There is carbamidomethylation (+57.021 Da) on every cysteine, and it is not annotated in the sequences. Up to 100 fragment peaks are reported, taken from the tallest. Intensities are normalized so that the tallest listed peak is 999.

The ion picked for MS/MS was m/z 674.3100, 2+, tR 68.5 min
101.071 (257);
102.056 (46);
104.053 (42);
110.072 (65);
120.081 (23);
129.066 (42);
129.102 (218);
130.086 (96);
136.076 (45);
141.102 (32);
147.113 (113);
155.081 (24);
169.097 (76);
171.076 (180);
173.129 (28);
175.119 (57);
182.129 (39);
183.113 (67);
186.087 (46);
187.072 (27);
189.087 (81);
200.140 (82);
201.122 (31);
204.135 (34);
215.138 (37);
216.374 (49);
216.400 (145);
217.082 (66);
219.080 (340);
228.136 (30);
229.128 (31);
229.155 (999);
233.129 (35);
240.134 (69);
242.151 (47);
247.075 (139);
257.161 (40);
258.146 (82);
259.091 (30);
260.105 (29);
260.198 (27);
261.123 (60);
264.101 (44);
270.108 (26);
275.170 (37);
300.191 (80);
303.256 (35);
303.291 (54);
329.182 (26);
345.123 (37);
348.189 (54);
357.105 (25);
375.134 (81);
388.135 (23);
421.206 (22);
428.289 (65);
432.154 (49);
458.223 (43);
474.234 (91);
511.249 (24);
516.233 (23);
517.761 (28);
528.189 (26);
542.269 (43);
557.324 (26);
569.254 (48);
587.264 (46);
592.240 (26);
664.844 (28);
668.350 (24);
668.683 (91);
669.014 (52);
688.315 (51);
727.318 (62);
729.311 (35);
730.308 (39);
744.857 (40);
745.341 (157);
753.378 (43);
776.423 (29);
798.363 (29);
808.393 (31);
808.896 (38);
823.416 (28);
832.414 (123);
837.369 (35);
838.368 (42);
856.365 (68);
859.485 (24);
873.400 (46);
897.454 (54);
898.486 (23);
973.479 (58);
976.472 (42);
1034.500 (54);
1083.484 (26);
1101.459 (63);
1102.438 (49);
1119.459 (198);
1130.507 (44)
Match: DMQGTEEEKAPL
Probability: 99%
Other candidates: -
Elemental formula: C55H90N14O23S; Calculated monoisotopic mass: 1346.6024 Da; Precursor error: +2.3 ppm; Matched intensity: 39%; Bond coverage: 7 of 11; Source protein: Microtubule-associated protein 2 (MAP2, P11137); Specificity: one end was not made by the enzyme
Ions assigned: 229.155: y2 | 219.080: a2 | 101.071: Q immonium | 1119.459: b10 | 247.075: b2 | 375.134: b3 | 300.191: y3 | 428.289: y4 | 1101.459: b10-H2O | 973.479: y9 | 1102.438: b10-NH3 | 432.154: b4 | 102.056: E immonium | 542.269: y10-H2O++ | 458.223: internal EEKA | 104.053: M immonium | 329.182: internal EKA | 557.324: y5 | 388.135: internal EEE | 516.233: internal EEEK

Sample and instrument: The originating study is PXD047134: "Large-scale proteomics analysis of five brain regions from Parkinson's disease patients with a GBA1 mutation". The origin of the sample is Homo sapiens. Sample details: material: brain tissue; clinical group: control. Proteolysis: trypsin. MS instrument: Q Exactive HF | fragmentation: HCD.